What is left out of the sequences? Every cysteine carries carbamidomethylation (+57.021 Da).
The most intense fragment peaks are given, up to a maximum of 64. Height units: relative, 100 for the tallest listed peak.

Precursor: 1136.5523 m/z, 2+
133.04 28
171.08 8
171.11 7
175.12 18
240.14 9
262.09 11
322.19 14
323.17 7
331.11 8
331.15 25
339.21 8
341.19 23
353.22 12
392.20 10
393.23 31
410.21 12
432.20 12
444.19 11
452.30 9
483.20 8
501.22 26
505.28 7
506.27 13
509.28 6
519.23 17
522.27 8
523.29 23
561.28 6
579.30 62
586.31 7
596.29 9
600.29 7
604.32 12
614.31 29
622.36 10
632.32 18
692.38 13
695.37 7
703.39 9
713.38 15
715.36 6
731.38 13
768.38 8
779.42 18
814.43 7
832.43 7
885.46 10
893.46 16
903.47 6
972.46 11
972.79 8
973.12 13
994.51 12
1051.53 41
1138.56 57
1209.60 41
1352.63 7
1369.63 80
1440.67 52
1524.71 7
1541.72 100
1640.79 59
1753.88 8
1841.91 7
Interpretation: GLCTSIVTACASGTNSIGEAFR
How sure: 99%
Not ruled out: none
Calculated mass: 2271.0624 Da | Bonds covered: 20 of 21 | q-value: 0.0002 | Measured neutral mass: 2271.090 Da
Explained peaks: 133.04 [imm. C(cam)] | 171.11 [b2] | 175.12 [y1] | 262.09 [int CT] | 322.19 [y2] | 331.15 [b3] | 393.23 [y3] | 432.20 [b4] | 501.22 [b5-18] | 519.23 [b5] | 522.27 [y4] | 579.30 [y5] | 596.29 [y12-18^2] | 604.32 [a6] | 614.31 [b6-18] | 632.32 [b6] | 692.38 [y6] | 703.39 [a7] | 713.38 [b7-18] | 731.38 [b7] | 779.42 [y7] | 814.43 [b8-18] | 832.43 [b8] | 885.46 [b9-18] | 893.46 [y8] | 903.47 [b9] | 994.51 [y9] | 1051.53 [y10] | 1138.56 [y11] | 1209.60 [y12] | 1369.63 [y13] | 1440.67 [y14] | 1541.72 [y15] | 1640.79 [y16] | 1753.88 [y17]

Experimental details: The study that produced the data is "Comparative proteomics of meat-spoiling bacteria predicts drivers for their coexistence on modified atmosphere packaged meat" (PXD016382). The sample: material: bacterial cells; medium: meat simulation medium; time: exponential growth phase. Proteolysis was carried out with trypsin. Instrument used: Q Exactive HF-X. Fragmentation used: HCD.